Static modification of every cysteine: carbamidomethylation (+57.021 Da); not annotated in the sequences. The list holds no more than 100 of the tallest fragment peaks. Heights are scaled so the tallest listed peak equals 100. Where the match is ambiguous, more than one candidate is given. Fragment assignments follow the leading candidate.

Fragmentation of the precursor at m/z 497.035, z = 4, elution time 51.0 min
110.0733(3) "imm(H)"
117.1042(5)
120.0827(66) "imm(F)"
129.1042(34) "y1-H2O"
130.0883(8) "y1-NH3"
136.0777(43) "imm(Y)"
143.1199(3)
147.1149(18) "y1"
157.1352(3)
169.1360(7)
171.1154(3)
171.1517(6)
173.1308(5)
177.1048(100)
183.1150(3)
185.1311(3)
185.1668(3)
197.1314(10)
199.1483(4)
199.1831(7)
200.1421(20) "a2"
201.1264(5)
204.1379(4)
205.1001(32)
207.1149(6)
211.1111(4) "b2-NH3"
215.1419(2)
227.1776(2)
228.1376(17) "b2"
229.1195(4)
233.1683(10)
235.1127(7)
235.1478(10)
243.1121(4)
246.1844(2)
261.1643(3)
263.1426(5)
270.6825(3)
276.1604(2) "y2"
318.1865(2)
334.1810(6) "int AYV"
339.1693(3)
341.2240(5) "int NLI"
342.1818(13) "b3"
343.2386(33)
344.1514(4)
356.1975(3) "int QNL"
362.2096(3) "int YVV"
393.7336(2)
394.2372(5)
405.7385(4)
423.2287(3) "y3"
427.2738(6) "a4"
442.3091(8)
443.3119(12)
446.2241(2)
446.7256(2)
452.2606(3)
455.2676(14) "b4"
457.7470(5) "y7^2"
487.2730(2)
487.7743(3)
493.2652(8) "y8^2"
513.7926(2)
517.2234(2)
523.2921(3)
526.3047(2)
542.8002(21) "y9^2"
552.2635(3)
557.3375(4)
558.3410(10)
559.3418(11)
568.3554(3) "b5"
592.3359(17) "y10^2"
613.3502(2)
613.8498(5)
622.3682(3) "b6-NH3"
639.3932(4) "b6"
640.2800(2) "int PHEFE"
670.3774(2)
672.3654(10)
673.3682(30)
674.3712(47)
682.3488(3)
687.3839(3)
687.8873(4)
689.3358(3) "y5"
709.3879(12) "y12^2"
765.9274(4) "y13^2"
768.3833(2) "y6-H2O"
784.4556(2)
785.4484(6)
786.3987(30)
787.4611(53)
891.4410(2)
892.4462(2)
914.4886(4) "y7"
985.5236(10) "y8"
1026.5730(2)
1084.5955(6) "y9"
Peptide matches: {"VQNLIAYVVAKPHEFEK": "99%"}
PTMs: none; Elemental formula: C93H145N23O25; Calculated mass: 1984.0782 Da; Explained intensity: 39%; Bonds covered: 13 of 16; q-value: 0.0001; Protein match: D-alanine--D-alanyl carrier protein ligase (dltA, A0A1D2LZF9); Residues: 439-455; Taxon: Brochothrix thermosphacta; Order not shown by the fragments: V1-Q2, K11-P12, H13-E14

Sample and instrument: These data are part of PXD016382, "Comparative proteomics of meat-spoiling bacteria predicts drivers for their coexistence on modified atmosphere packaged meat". Sample conditions: material: bacterial cells; medium: meat simulation medium; time: exponential growth phase. The proteins had been digested by trypsin. Mass spectrometer: Q Exactive HF-X. Fragmentation method: HCD.